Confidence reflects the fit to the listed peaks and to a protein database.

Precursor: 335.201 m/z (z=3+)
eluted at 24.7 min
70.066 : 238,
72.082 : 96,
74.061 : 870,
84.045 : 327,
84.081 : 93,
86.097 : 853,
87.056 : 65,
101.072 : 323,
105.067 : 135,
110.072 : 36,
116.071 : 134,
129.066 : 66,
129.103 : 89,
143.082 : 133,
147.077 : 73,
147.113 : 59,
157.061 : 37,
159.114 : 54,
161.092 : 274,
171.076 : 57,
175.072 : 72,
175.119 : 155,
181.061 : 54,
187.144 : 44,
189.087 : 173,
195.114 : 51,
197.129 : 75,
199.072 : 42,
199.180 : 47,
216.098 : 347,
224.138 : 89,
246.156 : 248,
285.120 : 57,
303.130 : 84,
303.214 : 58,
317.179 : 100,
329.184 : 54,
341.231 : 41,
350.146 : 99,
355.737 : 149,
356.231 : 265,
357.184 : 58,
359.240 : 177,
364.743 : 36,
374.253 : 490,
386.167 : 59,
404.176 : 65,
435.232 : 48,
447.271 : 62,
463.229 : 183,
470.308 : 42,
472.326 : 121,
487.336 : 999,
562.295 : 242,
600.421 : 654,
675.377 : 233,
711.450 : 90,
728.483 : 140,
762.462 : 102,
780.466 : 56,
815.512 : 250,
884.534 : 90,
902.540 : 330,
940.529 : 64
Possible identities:
1. TSSQILARK (prob. 0.99)
Modified residues: none
Molecular formula: C42H78N14O14
Explained intensity: 68%
Bonds covered: 8 of 8
Source protein: Hairy/enhancer-of-split related with YRPW motif protein 1 (HEY1, Q9Y5J3)
Species: Homo sapiens
Observed mass: 1002.581 Da
Order not shown by the fragments: none
Peak assignments: 147.113 (y1), 74.061 (y1(2+)), 303.214 (y2), 374.253 (y3), 487.336 (y4), 600.421 (y5), 728.483 (y6), 364.743 (y6(2+)), 815.512 (y7), 902.540 (y8), 189.087 (b2), 404.176 (b4), 129.103 (y1-H2O), 470.308 (y4-NH3), 711.450 (y6-NH3), 356.231 (y6-NH3(2+)), 884.534 (y8-H2O), 171.076 (b2-H2O), 386.167 (b4-H2O), 161.092 (a2), 147.077 (internal SS-CO), 157.061 (internal SS-H2O), 175.072 (internal SS), 216.098 (internal SQ), 285.120 (internal SSQ-H2O), 303.130 (internal SSQ), 329.184 (internal SQI), 341.231 (internal LAR), 84.045 (imm Q-NH3), 84.081 (imm K-NH3), 86.097 (imm L/I), 101.072 (imm Q)

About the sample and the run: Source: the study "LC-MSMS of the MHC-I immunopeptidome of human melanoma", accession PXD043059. Organism: Homo sapiens. Experimental condition: extract: MHC class I immunoprecipitated peptides. A protease was not used on the sample before the peptides were measured. Run on orbitrap.